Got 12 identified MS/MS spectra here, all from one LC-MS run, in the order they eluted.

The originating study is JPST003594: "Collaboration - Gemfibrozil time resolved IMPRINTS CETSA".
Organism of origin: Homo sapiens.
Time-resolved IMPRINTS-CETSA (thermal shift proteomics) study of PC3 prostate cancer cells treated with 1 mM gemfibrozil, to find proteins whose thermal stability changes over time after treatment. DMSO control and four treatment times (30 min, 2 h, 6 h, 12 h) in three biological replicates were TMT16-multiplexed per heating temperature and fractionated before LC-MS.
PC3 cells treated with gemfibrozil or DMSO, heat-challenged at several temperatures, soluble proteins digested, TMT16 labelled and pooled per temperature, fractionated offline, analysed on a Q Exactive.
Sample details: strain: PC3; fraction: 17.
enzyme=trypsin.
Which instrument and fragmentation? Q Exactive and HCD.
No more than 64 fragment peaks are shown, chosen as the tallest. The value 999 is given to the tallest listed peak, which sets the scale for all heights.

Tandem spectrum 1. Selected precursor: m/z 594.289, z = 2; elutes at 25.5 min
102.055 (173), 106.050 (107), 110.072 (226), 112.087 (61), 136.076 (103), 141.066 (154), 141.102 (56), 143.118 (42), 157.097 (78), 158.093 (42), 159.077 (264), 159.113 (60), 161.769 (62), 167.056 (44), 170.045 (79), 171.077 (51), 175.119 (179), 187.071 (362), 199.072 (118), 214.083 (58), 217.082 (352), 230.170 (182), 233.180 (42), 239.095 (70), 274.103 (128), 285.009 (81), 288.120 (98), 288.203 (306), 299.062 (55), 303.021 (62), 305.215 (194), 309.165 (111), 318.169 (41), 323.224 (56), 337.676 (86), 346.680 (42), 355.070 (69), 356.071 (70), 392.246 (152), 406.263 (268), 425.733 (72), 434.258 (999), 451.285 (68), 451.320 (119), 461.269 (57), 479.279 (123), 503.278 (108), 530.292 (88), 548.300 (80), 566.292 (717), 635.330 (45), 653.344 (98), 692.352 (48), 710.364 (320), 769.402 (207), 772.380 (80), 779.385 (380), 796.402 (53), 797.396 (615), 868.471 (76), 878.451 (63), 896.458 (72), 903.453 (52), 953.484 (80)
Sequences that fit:
  [+304.2071]-SSSSGSVGES [99%]
Modifications: a TMTpro tag on the N-terminus | Theoretical neutral mass: 1186.5638 Da | Source protein: Keratin, type I cytoskeletal 10 (KRT10, P13645) | Position in protein: 568-577 | Order taken from the database: none
Ions assigned:
Imm-E	102.06
y1	106.05
y2-H2O	217.08
y3-H2O	274.10
tag ion	305.22
b1	392.25
a2	451.29
b2-H2O	461.27
b2	479.28
b3-H2O	548.30
b4-H2O	635.33
b4	653.34
b5-H2O	692.35
b5	710.36
a6	769.40
b6-H2O	779.39
b6	797.40
a7	868.47
b7-H2O	878.45
b7	896.46
b8	953.48

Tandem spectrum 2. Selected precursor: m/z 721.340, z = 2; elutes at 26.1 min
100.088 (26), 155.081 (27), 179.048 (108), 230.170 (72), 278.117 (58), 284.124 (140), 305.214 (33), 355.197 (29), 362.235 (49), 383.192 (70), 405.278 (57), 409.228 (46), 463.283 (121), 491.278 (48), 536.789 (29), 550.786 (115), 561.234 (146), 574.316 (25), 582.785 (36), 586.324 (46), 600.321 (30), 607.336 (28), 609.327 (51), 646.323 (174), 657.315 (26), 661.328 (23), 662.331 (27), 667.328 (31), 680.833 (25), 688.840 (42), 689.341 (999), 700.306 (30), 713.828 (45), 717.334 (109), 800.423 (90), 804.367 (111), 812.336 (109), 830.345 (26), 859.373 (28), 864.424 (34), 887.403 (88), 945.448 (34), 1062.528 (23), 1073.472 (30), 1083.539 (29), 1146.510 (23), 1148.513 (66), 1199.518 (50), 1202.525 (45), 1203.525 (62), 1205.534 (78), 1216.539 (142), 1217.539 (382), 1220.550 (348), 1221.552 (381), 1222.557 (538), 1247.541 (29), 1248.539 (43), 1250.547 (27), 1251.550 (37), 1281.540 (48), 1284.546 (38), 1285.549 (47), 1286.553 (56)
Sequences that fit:
  [+304.2071]-GEM[+15.9949]SRPGEVC[+57.0215] [85%]
  other [15%]
Modifications: a TMTpro tag on the N-terminus, oxidation on M3 and carbamidomethylation on C10 | Theoretical neutral mass: 1440.6662 Da | Source protein: Prosaposin (PSAP, P07602) | Position in protein: 123-132 | Order taken from the database: P6-E8
Ions assigned:
y1	179.05
y2	278.12
tag ion	305.21
b1	362.24
a2	463.28
b2	491.28
y5	561.23
b3-CH4SO	574.32
b8(2+)	582.79
prec-CH4SO(2+)	689.34
y6-NH3	700.31
y6	717.33
y7	804.37
b5-NH3	864.42
y8-CH4SO	887.40

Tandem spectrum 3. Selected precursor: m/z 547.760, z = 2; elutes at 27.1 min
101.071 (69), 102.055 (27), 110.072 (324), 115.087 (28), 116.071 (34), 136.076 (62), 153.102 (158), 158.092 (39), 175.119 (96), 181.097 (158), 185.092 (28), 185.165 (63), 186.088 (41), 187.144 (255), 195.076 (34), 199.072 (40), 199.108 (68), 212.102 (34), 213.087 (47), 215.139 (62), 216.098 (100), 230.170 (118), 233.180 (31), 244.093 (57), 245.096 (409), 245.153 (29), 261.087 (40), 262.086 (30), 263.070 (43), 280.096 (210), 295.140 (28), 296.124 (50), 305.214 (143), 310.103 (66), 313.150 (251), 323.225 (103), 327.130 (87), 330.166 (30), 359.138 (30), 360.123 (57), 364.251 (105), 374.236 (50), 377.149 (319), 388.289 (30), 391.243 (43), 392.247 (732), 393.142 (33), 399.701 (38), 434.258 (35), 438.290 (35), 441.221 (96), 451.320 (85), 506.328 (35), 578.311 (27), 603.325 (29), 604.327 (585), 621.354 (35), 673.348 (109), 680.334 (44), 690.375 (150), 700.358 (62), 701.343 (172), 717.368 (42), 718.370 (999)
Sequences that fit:
  [+304.2071]-SPDNPM[+15.9949]N [95%]
Modifications: a TMTpro tag on the N-terminus and oxidation on M6 | Theoretical neutral mass: 1093.5035 Da | Source protein: Coiled-coil domain-containing protein 124 (CCDC124, Q96CT7) | Position in protein: 207-213 | Order taken from the database: P2-D3, M6-N7
Ions assigned:
int PD-CO	185.09
int NP	212.10
int PD	213.09
y2-CH4SO	216.10
int PM[+15.9949]	245.10
y2-H2O	262.09
y2-NH3	263.07
y2	280.10
tag ion	305.21
y3-CH4SO	313.15
int PDN	327.13
y3-H2O	359.14
y3-NH3	360.12
a1	364.25
y3	377.15
b1	392.25
b3	604.33
a4	690.38
b4-H2O	700.36
b4-NH3	701.34
b4	718.37

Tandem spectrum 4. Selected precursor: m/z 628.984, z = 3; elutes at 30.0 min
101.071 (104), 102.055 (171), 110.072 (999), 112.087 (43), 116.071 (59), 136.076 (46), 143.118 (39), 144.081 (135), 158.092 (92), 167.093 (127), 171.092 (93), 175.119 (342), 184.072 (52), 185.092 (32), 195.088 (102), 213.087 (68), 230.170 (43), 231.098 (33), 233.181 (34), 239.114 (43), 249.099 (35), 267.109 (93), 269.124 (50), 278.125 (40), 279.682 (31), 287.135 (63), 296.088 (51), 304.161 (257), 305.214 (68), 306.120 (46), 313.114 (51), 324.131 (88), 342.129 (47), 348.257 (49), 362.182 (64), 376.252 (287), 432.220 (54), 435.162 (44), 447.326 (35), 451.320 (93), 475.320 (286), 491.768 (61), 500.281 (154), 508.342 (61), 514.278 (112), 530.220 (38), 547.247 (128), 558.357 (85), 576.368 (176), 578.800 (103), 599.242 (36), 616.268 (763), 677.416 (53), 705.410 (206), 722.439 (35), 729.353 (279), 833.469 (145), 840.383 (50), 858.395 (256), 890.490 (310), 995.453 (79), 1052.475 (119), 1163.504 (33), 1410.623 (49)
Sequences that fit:
  [+304.2071]-AVTEQGHELS[-18.0106]NEER [90%]
Modifications: a TMTpro tag on the N-terminus and dehydration on S10 | Theoretical neutral mass: 1883.9298 Da | Source protein: 14-3-3 protein beta/alpha (YWHAB, P31946) | Position in protein: 30-43 | Order taken from the database: N11-E12
Ions assigned:
Imm-Q	101.07
Imm-E	102.06
Imm-H	110.07
Imm-R-NH3	112.09
y1-NH3	158.09
int GH-CO	167.09
y1	175.12
int S[-18.0106]N	184.07
int GH	195.09
int TE-H2O	213.09
int TE	231.10
int HE-CO	239.11
int HE-H2O	249.10
int HE	267.11
y2-NH3	287.14
y2	304.16
tag ion	305.21
int GHE-H2O	306.12
int S[-18.0106]NE	313.11
int GHE	324.13
a1	348.26
b1	376.25
a2	447.33
b2	475.32
b7(2+)	514.28
y4-NH3	530.22
y4	547.25
b3-H2O	558.36
b3	576.37
b8(2+)	578.80
y5-NH3	599.24
y5	616.27
a4	677.42
b4	705.41
y6	729.35
b5	833.47
y7-H2O	840.38
y7	858.40
b6	890.49
y8	995.45
y9	1052.48
y10-NH3	1163.50
y12	1410.62

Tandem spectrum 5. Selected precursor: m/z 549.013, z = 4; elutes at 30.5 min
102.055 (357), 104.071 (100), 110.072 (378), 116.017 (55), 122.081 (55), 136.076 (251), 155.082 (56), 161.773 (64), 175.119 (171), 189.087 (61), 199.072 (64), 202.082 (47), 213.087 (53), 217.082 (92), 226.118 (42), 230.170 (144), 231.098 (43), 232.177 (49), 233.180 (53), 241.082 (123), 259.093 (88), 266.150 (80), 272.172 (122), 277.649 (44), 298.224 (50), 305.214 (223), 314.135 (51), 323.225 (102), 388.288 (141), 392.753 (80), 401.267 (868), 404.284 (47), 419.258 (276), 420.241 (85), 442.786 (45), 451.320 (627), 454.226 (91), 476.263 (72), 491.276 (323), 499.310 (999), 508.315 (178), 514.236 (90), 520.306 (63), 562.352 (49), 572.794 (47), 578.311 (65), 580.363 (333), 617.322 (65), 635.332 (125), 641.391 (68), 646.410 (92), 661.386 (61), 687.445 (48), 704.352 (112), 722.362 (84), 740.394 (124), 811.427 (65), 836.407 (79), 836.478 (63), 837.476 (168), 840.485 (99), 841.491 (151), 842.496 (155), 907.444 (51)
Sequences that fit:
  [+304.2071]-NESSNASEEEAC[+57.0215]EK[+304.2071] with an M+1 precursor [99%]
Modifications: a TMTpro tag on the N-terminus, carbamidomethylation on C12 and a TMTpro tag on K14 | Theoretical neutral mass: 2191.0196 Da | Source protein: Ran-binding protein 3 (RANBP3, Q9H6Z4) | Position in protein: 238-251 | Order taken from the database: E2-S3, S7-E10
Ions assigned:
Imm-E	102.06
tag ion	305.21
b1	419.26
y1	451.32
a2	520.31
y2-H2O	562.35
y2	580.36
b3-H2O	617.32
b3	635.33
b4-H2O	704.35
b4	722.36
y3	740.39
y4	811.43
b5	836.41
b6	907.44

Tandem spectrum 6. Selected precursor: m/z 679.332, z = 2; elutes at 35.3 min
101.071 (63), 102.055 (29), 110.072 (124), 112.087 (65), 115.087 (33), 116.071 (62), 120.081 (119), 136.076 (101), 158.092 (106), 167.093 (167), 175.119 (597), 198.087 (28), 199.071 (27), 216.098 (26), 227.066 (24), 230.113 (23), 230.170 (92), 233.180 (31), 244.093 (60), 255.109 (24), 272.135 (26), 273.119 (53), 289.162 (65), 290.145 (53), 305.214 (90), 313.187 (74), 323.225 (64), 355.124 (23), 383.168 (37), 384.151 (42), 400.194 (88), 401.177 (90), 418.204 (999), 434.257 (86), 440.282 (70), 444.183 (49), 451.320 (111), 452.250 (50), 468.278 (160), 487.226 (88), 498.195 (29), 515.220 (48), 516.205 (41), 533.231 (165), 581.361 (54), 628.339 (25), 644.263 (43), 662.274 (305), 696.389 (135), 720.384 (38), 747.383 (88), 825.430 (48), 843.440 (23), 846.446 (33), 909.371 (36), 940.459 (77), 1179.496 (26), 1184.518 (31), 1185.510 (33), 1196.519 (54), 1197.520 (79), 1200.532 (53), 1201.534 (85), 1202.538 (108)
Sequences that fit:
  [+304.2071]-YIDEN[+0.9840]QDR [99%]
Modifications: a TMTpro tag on the N-terminus and deamidation on N5 | Theoretical neutral mass: 1356.6482 Da | Source protein: Cytosolic non-specific dipeptidase (CNDP2, Q96KP4) | Position in protein: 10-17 | Order taken from the database: none
Ions assigned:
Imm-Q	101.07
Imm-E	102.06
Imm-R-NH3	112.09
Imm-Y	136.08
y1-NH3	158.09
y1	175.12
int N[+0.9840]Q-CO	216.10
int N[+0.9840]Q	244.09
y2-H2O	272.14
y2-NH3	273.12
y2	290.15
tag ion	305.21
y3-H2O	400.19
y3-NH3	401.18
y3	418.20
a1	440.28
b1	468.28
y4-H2O	515.22
y4-NH3	516.21
y4	533.23
b2	581.36
y5-H2O	644.26
y5	662.27
b3	696.39
b4	825.43
b5	940.46

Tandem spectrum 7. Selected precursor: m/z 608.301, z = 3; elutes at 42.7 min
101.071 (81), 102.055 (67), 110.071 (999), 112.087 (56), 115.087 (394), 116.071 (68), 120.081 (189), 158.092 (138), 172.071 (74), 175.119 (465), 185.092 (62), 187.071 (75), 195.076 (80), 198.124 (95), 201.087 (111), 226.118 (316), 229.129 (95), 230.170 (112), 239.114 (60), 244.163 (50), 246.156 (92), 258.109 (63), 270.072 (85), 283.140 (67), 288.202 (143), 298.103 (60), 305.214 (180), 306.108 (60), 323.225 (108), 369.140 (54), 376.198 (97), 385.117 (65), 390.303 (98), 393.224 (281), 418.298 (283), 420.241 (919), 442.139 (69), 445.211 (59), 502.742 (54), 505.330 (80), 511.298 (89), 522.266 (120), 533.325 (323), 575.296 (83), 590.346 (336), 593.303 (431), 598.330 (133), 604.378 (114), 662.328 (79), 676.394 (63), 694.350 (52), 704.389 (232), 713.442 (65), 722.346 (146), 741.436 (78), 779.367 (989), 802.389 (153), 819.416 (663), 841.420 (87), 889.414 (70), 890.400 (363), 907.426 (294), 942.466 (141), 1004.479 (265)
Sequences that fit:
  [+304.2071]-DIGNDPQGEAEFAR [99%]
Modifications: a TMTpro tag on the N-terminus | Theoretical neutral mass: 1821.8818 Da | Source protein: Alpha-actinin-1 (ACTN1, P12814) | Position in protein: 781-794 | Order taken from the database: none
Ions assigned:
Imm-Q	101.07
Imm-E	102.06
Imm-R-NH3	112.09
Imm-F	120.08
y1-NH3	158.09
int GN	172.07
y1	175.12
int GE	187.07
int PQ-CO	198.12
int EA	201.09
int PQ	226.12
y2-NH3	229.13
y2	246.16
int GEA	258.11
int PQG	283.14
tag ion	305.21
y3-NH3	376.20
y3	393.22
b1	420.24
y8-H2O(2+)	445.21
y9(2+)	502.74
a2	505.33
y4	522.27
b2	533.33
y5-H2O	575.30
b3	590.35
y5	593.30
a4	676.39
b4	704.39
y6	722.35
y7	779.37
b5-NH3	802.39
b5	819.42
y8-H2O	889.41
y8-NH3	890.40
y8	907.43
y9	1004.48

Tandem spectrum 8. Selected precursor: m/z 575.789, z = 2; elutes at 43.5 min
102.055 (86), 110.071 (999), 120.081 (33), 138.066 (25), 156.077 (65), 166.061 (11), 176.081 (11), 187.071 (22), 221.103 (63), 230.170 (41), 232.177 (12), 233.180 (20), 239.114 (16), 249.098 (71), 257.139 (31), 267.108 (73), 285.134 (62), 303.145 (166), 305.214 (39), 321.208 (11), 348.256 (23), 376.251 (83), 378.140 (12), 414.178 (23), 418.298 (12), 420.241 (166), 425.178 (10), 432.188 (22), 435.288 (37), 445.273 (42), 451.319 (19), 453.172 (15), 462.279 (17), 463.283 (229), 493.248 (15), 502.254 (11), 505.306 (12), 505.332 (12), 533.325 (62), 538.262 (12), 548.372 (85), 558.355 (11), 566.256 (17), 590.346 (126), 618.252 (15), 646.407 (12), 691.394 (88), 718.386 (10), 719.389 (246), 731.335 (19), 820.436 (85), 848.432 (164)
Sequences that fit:
  [+304.2071]-DLGEEHF [98%]
Modifications: a TMTpro tag on the N-terminus | Theoretical neutral mass: 1149.5627 Da | Source protein: Albumin (ALB, P02769) | Position in protein: 37-43 | Order taken from the database: none
Ions assigned:
Imm-E	102.06
Imm-H	110.07
Imm-F	120.08
int GE	187.07
int EH-CO	239.11
int EH-H2O	249.10
int EH	267.11
y2-H2O	285.13
y2	303.15
tag ion	305.21
y3-H2O	414.18
b1	420.24
y3	432.19
int GEEH	453.17
b6(2+)	493.25
a2	505.33
b2	533.33
b3	590.35
y5	618.25
a4	691.39
b4	719.39
y6	731.34
a5	820.44
b5	848.43

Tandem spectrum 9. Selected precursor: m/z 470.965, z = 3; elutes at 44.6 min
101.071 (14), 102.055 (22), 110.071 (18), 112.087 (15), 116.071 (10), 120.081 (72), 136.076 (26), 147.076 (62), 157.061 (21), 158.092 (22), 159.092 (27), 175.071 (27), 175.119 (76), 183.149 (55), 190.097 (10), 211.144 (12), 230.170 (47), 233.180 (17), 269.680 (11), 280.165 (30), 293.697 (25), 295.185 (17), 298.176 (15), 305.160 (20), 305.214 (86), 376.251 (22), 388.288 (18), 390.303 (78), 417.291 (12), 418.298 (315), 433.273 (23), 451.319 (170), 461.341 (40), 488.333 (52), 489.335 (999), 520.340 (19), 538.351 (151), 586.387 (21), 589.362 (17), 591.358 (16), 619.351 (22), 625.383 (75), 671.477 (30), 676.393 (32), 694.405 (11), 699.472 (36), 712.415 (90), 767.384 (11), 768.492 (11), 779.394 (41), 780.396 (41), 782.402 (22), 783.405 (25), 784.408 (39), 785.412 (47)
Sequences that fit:
  [+304.2071]-LAPISSSK[+304.2071] [99%]
Modifications: a TMTpro tag on the N-terminus and a TMTpro tag on K8 | Theoretical neutral mass: 1409.8739 Da | Source protein: Protein arginine N-methyltransferase 5 (PRMT5, O14744) | Position in protein: 472-479 | Order taken from the database: none
Ions assigned:
int SS-CO	147.08
int SS-H2O	157.06
int SS	175.07
int PI-CO	183.15
int PI	211.14
y2(2+)	269.68
int PIS-H2O	280.17
int PIS	298.18
tag ion	305.21
a1	390.30
b1	418.30
y1	451.32
a2	461.34
b2	489.34
y2-H2O	520.34
y2	538.35
b3	586.39
y3	625.38
a4	671.48
y4-H2O	694.41
b4	699.47
y4	712.42
b5-H2O	768.49

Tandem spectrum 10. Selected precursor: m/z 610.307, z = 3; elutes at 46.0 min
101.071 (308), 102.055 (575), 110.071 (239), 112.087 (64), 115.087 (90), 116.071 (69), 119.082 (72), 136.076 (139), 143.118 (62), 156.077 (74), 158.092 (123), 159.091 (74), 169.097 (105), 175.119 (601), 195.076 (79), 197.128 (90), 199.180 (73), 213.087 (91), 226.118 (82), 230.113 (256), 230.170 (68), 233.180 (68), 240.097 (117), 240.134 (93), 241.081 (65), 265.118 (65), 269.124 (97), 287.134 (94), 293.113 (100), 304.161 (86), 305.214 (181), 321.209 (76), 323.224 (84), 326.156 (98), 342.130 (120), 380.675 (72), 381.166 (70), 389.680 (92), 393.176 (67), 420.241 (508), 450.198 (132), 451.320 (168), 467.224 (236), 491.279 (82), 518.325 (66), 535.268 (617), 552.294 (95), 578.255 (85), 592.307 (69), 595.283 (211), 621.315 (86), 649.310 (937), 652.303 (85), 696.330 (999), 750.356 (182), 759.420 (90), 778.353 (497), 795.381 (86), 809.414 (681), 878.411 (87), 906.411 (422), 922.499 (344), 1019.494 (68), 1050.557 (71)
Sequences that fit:
  [+304.2071]-DDNEQLITQYER with an M+1 precursor [99%]
Modifications: a TMTpro tag on the N-terminus | Theoretical neutral mass: 1826.8971 Da | Source protein: C-Jun-amino-terminal kinase-interacting protein 4 (SPAG9, O60271) | Position in protein: 80-91 | Order taken from the database: none
Ions assigned:
Imm-Q	101.07
Imm-E	102.06
Imm-R-NH3	112.09
Imm-Y	136.08
y1-NH3	158.09
y1	175.12
int TQ	230.11
int YE-CO	265.12
y2-NH3	287.13
int YE	293.11
y2	304.16
tag ion	305.21
int TQY	393.18
b1	420.24
y3-NH3	450.20
y3	467.22
b2	535.27
y4-NH3	578.26
y4	595.28
a3	621.32
b3	649.31
y5	696.33
a4	750.36
b4	778.35
y6	809.41
a5	878.41
b5	906.41
y7	922.50
b6	1019.49
y8	1050.56

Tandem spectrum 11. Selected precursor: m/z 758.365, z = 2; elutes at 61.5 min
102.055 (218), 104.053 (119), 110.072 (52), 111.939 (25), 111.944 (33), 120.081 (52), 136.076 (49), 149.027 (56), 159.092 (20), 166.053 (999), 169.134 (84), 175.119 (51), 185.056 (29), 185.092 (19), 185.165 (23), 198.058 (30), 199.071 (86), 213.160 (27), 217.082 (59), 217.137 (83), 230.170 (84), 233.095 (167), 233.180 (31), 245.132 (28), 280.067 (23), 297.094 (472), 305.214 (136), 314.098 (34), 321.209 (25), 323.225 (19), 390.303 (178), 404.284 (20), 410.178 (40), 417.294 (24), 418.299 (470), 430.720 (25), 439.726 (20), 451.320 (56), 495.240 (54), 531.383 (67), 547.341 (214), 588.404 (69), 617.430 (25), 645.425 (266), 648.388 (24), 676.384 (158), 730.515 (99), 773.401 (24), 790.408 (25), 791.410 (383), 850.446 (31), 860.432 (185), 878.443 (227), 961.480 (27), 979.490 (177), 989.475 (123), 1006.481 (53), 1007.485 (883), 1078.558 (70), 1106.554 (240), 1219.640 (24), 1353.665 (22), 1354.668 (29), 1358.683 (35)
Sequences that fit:
  [+304.2071]-IEEDSEVLMM[+15.9949] [98%]
Modifications: a TMTpro tag on the N-terminus and oxidation on M10 | Theoretical neutral mass: 1514.7169 Da | Source protein: Protein CutA (CUTA, O60888) | Position in protein: 113-122 | Order taken from the database: none
Ions assigned:
Imm-E	102.06
Imm-M	104.05
y1	166.05
int VL-CO	185.17
int SE-H2O	199.07
int VL	213.16
int SE	217.08
int LM-CO	217.14
y2-CH4SO	233.10
int LM	245.13
y2	297.09
tag ion	305.21
a1	390.30
y3	410.18
b1	418.30
b2	547.34
a3	648.39
b3	676.38
b4-H2O	773.40
b4	791.41
a5	850.45
b5-H2O	860.43
b5	878.44
a6	979.49
b6-H2O	989.48
b6	1007.49
a7	1078.56
b7	1106.55
b8	1219.64

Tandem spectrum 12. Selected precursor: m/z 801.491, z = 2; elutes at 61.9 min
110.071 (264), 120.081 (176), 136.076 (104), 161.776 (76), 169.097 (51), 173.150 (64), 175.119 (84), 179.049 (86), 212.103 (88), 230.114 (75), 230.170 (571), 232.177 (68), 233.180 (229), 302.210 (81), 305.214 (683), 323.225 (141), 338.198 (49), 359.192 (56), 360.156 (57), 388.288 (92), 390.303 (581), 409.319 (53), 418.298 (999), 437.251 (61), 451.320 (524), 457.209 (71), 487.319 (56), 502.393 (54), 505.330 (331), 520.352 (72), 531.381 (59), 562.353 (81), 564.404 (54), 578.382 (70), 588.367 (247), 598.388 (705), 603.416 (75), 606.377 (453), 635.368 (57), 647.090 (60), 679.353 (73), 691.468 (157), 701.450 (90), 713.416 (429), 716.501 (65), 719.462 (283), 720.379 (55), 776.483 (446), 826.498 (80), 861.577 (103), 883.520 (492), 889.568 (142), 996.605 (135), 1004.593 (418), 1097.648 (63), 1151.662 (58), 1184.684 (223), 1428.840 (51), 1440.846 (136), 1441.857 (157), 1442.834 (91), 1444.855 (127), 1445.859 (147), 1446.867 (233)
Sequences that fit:
  [+304.2071]-ISTIGIDFK[+304.2071] [99%]
Modifications: a TMTpro tag on the N-terminus and a TMTpro tag on K9 | Theoretical neutral mass: 1600.9685 Da | Order taken from the database: none
Ions assigned:
Imm-F	120.08
tag ion	305.21
int STIG	359.19
a1	390.30
b1	418.30
y1	451.32
b2-H2O	487.32
b2	505.33
a3	578.38
b3-H2O	588.37
y2	598.39
b3	606.38
a4	691.47
b4-H2O	701.45
y3	713.42
b4	719.46
b5	776.48
y4	826.50
a6	861.58
y5	883.52
b6	889.57
y6	996.61
b7	1004.59
y7	1097.65
b8	1151.66
y8	1184.68